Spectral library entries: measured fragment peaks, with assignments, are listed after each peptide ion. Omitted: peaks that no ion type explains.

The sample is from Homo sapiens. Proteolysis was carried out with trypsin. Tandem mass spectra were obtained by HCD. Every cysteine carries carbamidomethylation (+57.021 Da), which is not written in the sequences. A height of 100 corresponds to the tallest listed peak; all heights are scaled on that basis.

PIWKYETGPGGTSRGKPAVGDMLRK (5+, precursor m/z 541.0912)
```text
mz=719.39, I=100, ion=y6
mz=726.71, I=46, ion=y21+++ iso1
mz=576.32, I=44, ion=y17+++
mz=629.34, I=36, ion=y19+++ iso1
mz=726.38, I=28, ion=y21+++
mz=547.34, I=28, ion=y4
mz=595.32, I=25, ion=y18+++
mz=211.14, I=22, ion=b2
mz=815.45, I=20, ion=y16++
mz=537.69, I=20, ion=precursor-NH3^5
mz=629.01, I=18, ion=y19+++
mz=818.46, I=17, ion=y7
mz=769.07, I=15, ion=y22+++
mz=416.30, I=15, ion=y3
mz=892.99, I=14, ion=y18++ iso1
mz=863.97, I=14, ion=y17++
mz=360.20, I=13, ion=y6++
mz=397.23, I=8, ion=b3
mz=274.17, I=8, ion=y4++
mz=662.36, I=8, ion=y5
mz=543.96, I=7, ion=y16+++
mz=817.43, I=7, ion=b6
mz=537.49, I=7, ion=precursor-H2O^5
mz=892.49, I=7, ion=y18++
mz=537.89, I=7, ion=precursor-NH3^5 iso1
```
Match confidence: very strong, 99%

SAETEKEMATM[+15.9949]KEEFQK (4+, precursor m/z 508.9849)
```text
mz=131.08, I=100, ion=a2
mz=129.10, I=46, ion=y1-H2O
mz=159.08, I=44, ion=b2
mz=147.11, I=17, ion=y1
mz=102.06, I=13, ion=imm. E
mz=130.09, I=10, ion=y1-NH3
mz=625.62, I=9, ion=y15+++
mz=173.09, I=9, ion=int(AT)
mz=680.32, I=9, ion=y5
mz=582.61, I=7, ion=y14+++
mz=203.10, I=7, ion=int(ET-CO)
mz=649.30, I=6, ion=y16+++
mz=120.08, I=6, ion=imm. F
mz=201.09, I=6, ion=int(AE)
mz=258.14, I=6, ion=y2-NH3
mz=758.36, I=6, ion=y12++
mz=808.42, I=6, ion=y6
mz=231.10, I=5, ion=int(ET)
mz=528.75, I=5, ion=y8++
mz=104.05, I=5, ion=imm. M
mz=101.07, I=5, ion=imm. Q
mz=422.24, I=5, ion=y3
mz=551.28, I=5, ion=y4
mz=213.09, I=5, ion=int(ET-H2O)
mz=662.31, I=4, ion=y5-H2O
mz=564.27, I=4, ion=y9++
mz=629.79, I=3, ion=y10++
mz=478.23, I=3, ion=y7++
mz=275.17, I=3, ion=y2
mz=726.36, I=3, ion=y12-CH4SO++
mz=276.14, I=3, ion=int(M[+15.9949]K)
mz=404.71, I=3, ion=y6++
mz=555.27, I=3, ion=y9-H2O++
mz=694.32, I=3, ion=y11++
mz=496.76, I=3, ion=y8-CH4SO++
mz=288.12, I=3, ion=b3
mz=532.27, I=3, ion=y9-CH4SO++
mz=822.88, I=2, ion=y13++
mz=257.16, I=2, ion=y2-H2O
mz=155.08, I=2, ion=int(AT-H2O)
mz=597.79, I=2, ion=y10-CH4SO++
mz=685.31, I=2, ion=y11-H2O++
mz=775.34, I=2, ion=b7
```
Match confidence: very strong, 99%

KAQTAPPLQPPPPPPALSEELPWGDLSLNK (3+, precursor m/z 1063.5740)
```text
mz=935.53, I=100, ion=b9
mz=1030.54, I=78, ion=y19++
mz=1127.59, I=52, ion=y21++
mz=1029.53, I=43, ion=y9
mz=500.28, I=29, ion=b5
mz=436.25, I=28, ion=int(PPLQ)
mz=1079.06, I=16, ion=y20++
mz=982.01, I=16, ion=y18++
mz=933.48, I=13, ion=y17++
mz=918.51, I=11, ion=b9-H2O iso1
mz=917.52, I=11, ion=b9-H2O
mz=1345.22, I=8, ion=y25++
mz=461.27, I=8, ion=y4
mz=516.80, I=8, ion=b10++
mz=261.16, I=7, ion=y2
mz=482.27, I=7, ion=b5-H2O
mz=1226.68, I=7, ion=b12
mz=807.47, I=7, ion=b8
mz=195.11, I=7, ion=int(PP)
mz=574.36, I=7, ion=y5
mz=746.40, I=6, ion=y7
mz=1487.73, I=6, ion=y13
mz=1143.62, I=6, ion=y10 iso1
mz=907.53, I=6, ion=a9
mz=101.07, I=6, ion=imm. Q
mz=1142.62, I=6, ion=y10
mz=565.32, I=5, ion=b11++
mz=597.34, I=5, ion=b6
mz=129.10, I=5, ion=y1-H2O
mz=1865.95, I=5, ion=y17
mz=613.85, I=5, ion=b12++
mz=468.27, I=5, ion=b9++
mz=515.27, I=4, ion=y9++
mz=456.19, I=4, ion=int(PWGD)
mz=347.70, I=4, ion=b7++
mz=339.20, I=4, ion=int(PLQ)
mz=1271.66, I=4, ion=y11
mz=579.32, I=4, ion=b6-H2O
mz=308.20, I=4, ion=int(PPL)
mz=1963.01, I=4, ion=y18
mz=167.12, I=4, ion=int(PP-CO)
mz=374.24, I=3, ion=y3
mz=372.19, I=3, ion=int(AQTA)
```
Match confidence: very strong, 99%